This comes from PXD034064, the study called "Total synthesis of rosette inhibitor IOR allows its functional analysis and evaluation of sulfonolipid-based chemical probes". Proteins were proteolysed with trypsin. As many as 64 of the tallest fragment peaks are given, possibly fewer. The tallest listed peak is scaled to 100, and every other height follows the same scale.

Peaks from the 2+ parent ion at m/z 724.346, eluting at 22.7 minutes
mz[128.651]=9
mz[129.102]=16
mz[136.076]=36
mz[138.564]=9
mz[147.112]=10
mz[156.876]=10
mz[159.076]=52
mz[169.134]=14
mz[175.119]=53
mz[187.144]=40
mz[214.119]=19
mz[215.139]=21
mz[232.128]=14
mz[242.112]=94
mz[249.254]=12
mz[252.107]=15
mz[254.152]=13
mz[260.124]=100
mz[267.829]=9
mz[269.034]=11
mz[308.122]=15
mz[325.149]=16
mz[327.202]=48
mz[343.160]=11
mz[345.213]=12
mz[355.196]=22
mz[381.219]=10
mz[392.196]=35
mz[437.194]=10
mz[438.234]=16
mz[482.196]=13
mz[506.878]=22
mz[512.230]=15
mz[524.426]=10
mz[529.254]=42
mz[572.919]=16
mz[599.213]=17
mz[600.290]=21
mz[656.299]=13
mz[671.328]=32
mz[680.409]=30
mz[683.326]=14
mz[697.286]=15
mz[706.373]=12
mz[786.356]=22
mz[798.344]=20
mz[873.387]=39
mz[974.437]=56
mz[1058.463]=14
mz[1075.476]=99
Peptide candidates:
1. TGTITTSDAAHNMK (secure, 99%)
PTMs: none
Elemental formula: C58H98N18O23S
Monoisotopic mass: 1446.6773 Da
Explained intensity: 60%
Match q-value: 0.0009
Protein match: Elongation factor 2 (PTSG_10759, F2UQA6)
Protein positions: 464-477
Neutral mass: 1446.677 Da
Order not shown by the fragments: T1-G2, N12-M13
Assigned peaks: 129.10 (y1-H2O), 147.11 (y1), 159.08 (b2), 187.14 (TI-CO internal), 215.14 (TI internal), 232.13 (a3), 242.11 (b3-H2O), 252.11 (HN internal), 260.12 (b3), 355.20 (b4-H2O), 392.20 (y3), 437.19 (y8^2+), 512.23 (y4-NH3), 529.25 (y4), 600.29 (y5), 671.33 (y6), 786.36 (y7), 873.39 (y8), 974.44 (y9), 1058.46 (y10-NH3), 1075.48 (y10)